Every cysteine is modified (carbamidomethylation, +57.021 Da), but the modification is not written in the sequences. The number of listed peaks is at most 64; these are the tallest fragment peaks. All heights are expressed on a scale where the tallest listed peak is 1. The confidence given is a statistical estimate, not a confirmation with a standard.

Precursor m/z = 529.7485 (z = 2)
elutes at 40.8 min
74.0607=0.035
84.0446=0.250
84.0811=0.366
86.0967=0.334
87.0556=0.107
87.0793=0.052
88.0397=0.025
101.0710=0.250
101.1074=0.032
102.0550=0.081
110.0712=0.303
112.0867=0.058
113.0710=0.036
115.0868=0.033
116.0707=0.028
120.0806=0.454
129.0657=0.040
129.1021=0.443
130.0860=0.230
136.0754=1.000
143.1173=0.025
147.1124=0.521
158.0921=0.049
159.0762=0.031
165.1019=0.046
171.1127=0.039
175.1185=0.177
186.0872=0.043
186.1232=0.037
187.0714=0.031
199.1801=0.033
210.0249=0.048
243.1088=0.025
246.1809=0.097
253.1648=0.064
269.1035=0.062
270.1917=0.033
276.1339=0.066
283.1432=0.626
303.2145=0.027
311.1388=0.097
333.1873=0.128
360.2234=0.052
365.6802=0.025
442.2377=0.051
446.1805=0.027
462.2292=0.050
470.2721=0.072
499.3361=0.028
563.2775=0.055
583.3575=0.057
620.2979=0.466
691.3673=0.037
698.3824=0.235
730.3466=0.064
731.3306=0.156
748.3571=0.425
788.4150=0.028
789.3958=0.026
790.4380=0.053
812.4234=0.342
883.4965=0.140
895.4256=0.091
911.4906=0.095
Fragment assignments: 175.1185 y1 +R, 333.1873 y3 +GT, 462.2292 y4 +E, 563.2775 y5 +T, 620.2979 y6 +G, 748.3571 y7 +Q, 895.4256 y8 +F, 311.1388 b2 +YF, 158.0921 y1-NH3, 730.3466 y7-H2O, 731.3306 y7-NH3, 365.6802 y7-H2O^2, 283.1432 a2, 159.0762 int(GT), 186.0872 int(QG), 187.0714 int(EG), 276.1339 int(FQ), 74.0607 imm(T), 84.0446 imm(E-H2O), 101.0710 imm(Q), 102.0550 imm(E), 112.0867 imm(R-NH3), 120.0806 imm(F), 136.0754 imm(Y)
Proposed peptide: YFQGTEGTR 0.99
Modified residues: none
Chemical formula: C46H67N13O16
Calculated mass: 1057.4829 Da
Cleavages seen: 7 of 8
Species: Homo sapiens

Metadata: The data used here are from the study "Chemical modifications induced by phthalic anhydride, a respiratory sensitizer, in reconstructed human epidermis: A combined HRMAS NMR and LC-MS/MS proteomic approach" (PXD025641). The sample analysed here came from Homo sapiens. Experimental condition: material: reconstructed human epidermis; treatment: phthalic anhydride (13C). Peptides were generated by digestion with trypsin. The mass spectrometer used for acquisition was Q Exactive HF.